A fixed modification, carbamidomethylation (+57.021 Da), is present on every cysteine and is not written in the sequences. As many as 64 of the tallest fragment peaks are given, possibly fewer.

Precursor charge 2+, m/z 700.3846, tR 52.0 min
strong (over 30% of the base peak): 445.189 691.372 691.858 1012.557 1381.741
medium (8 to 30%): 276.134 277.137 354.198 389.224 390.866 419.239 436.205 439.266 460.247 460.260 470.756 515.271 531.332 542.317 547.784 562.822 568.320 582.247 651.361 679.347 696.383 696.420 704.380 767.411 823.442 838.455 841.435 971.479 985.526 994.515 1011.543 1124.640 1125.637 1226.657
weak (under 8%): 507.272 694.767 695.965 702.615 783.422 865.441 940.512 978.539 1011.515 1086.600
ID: QFIAVHSVEELK
Certainty: almost certain
Other candidates: n/a
PTMs: none
Calculated monoisotopic mass: 1398.7507 Da
From protein: UDP-N-acetylenolpyruvoylglucosamine reductase (murB, A5FNG4)
Species: Flavobacterium johnsoniae
Neutral mass: 1398.755 Da
Peak annotations:
* 276.134 = b2
* 389.224 = b3
* 460.260 = b4
* 470.756 = y8 2+
* 562.822 = y10 2+
* 679.347 = b6-NH3
* 691.372 = precursor-H2O 2+
* 691.858 = precursor-NH3 2+
* 696.383 = b6
* 704.380 = y6
* 783.422 = b7
* 823.442 = y7-H2O
* 841.435 = y7
* 865.441 = b8-NH3
* 940.512 = y8
* 994.515 = b9-NH3
* 1011.515 = b9
* 1011.543 = y9
* 1124.640 = y10

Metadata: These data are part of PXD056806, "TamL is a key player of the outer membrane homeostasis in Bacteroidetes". The material is from Flavobacterium johnsoniae. Experimental condition: medium: CYE medium. The peptides result from digestion with trypsin. Measured on timsTOF Pro.